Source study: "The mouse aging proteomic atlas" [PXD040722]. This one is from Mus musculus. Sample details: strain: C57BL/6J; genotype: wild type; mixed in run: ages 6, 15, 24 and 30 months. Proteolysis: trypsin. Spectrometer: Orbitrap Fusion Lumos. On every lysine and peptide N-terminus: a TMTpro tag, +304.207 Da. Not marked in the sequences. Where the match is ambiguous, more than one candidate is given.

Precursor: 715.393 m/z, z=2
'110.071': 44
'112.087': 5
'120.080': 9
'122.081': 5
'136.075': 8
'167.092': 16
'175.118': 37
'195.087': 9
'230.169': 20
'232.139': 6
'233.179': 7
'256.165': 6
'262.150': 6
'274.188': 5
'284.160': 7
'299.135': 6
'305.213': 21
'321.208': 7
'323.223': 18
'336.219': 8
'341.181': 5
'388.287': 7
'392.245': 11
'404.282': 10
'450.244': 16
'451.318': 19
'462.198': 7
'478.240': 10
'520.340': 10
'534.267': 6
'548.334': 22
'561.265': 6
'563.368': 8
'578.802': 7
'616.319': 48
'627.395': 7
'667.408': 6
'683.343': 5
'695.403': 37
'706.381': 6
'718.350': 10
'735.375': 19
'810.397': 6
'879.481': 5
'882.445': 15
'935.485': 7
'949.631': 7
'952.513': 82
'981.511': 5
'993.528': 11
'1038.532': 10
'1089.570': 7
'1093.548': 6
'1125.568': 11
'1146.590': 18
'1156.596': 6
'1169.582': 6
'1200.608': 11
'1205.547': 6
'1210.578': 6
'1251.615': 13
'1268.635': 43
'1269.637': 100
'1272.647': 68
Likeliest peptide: SGVFPSNYVR
ID confidence: 99%
Runners-up: n/a
Formula: C59[13C]7H101N15[15N]2O18 | Monoisotopic mass: 1428.7686 Da | Cleavages seen: 8 of 9 | From protein: Intersectin-1 (Itsn1, Q9Z0R4) | Location: 1040-1049 | Observed mass: 1428.771 Da | Residues whose order the peaks leave open: P5-S6
Labelled peaks:
112.087	imm(R-NH3)
120.080	imm(F)
136.075	imm(Y)
175.118	y1+
274.188	y2+
299.135	internal PSN
305.213	intact tag
392.245	b1+
462.198	internal PSNY
520.340	a3+
534.267	y4-NH3+
548.334	b3+
561.265	internal PSNYV
667.408	a4+
695.403	b4+
706.381	p-H2O++
718.350	y6-NH3+
735.375	y6+
879.481	b6+
882.445	y7+
981.511	y8+
993.528	b7+
1038.532	y9+
1156.596	b8+